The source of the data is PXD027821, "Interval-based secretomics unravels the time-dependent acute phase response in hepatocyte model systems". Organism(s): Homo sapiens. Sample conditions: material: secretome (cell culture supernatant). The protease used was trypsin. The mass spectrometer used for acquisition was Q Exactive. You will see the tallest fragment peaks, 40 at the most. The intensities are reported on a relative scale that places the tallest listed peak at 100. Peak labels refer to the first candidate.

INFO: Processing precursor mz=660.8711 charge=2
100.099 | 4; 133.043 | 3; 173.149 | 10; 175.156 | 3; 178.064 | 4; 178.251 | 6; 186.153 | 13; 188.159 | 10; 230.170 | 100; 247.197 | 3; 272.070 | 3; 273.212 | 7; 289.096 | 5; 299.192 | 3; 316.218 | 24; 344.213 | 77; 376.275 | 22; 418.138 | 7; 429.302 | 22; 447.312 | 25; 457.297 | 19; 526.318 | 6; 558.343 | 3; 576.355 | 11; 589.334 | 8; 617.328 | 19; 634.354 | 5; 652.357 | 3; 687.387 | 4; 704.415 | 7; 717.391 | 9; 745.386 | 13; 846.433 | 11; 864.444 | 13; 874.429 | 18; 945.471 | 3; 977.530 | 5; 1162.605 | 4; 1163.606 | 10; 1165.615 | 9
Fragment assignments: 376.275 y_1; 447.312 y_2; 576.355 y_3; 704.415 y_4; 864.444 y_5; 977.530 y_6; 344.213 b_1; 457.297 b_2; 617.328 b_3; 745.386 b_4; 874.429 b_5; 945.471 b_6; 558.343 y_3-H2O; 687.387 y_4-NH3; 846.433 y_5-H2O; 316.218 a_1; 429.302 a_2; 589.334 a_3; 717.391 a_4; 652.357 precursor-NH3^2+; 289.096 internal C(cam)Q; 418.138 internal C(cam)QE; 133.043 imm. C(cam); 230.170 cleaved tag
What it could be: {"(tmt)-NIC(cam)QEAK(tmt)": "99%"}
Modifications: a TMT 6/10/11-plex tag on the N-terminus, carbamidomethylation on C3 and a TMT 6/10/11-plex tag on K7
Chemical formula: C50[13C]8H99N13[15N]2O17S
Error: +0.3 ppm
Intensity explained: 81%
Bond coverage: 6 of 6
Protein: Clustered mitochondria protein homolog (CLUH, O75153)
Precursor neutral mass: 1319.728 Da